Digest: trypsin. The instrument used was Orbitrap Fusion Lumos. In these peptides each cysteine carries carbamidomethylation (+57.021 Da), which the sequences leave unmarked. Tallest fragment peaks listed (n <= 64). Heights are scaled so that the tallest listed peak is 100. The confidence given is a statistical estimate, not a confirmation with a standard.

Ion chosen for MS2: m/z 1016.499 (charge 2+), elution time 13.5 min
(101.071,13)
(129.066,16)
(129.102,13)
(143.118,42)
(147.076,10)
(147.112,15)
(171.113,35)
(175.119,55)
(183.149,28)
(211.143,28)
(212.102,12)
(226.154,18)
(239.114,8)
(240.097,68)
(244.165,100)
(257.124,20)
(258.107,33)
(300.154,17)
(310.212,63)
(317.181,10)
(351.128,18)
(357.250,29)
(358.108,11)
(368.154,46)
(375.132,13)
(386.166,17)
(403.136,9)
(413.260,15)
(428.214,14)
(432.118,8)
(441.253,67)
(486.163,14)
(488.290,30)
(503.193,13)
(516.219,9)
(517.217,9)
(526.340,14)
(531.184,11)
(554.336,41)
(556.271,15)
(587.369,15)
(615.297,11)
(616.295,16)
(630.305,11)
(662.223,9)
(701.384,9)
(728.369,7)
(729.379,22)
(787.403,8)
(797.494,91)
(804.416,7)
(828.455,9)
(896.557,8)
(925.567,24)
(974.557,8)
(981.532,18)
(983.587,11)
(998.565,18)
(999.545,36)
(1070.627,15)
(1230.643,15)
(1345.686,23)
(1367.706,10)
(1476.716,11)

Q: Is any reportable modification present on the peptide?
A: Nope.

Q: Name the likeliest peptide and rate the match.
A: AVEQQMDCSSVPIVMLPK (99%)

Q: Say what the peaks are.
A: 147.112 y1 | 244.165 y2 | 357.250 y3 | 488.290 y4 | 797.494 y7 | 896.557 y8 | 983.587 y9 | 1070.627 y10 | 1230.643 y11 | 1345.686 y12 | 1476.716 y13 | 171.113 b2 | 300.154 b3 | 428.214 b4 | 556.271 b5 | 129.102 y1-H2O | 226.154 y2-H2O | 143.118 a2 | 310.212 VPI internal | 368.154 EQQ-H2O internal | 375.132 QMD internal | 386.166 EQQ internal | 441.253 PIVM internal | 503.193 QQMD internal | 554.336 PIVML internal | 101.071 imm(Q)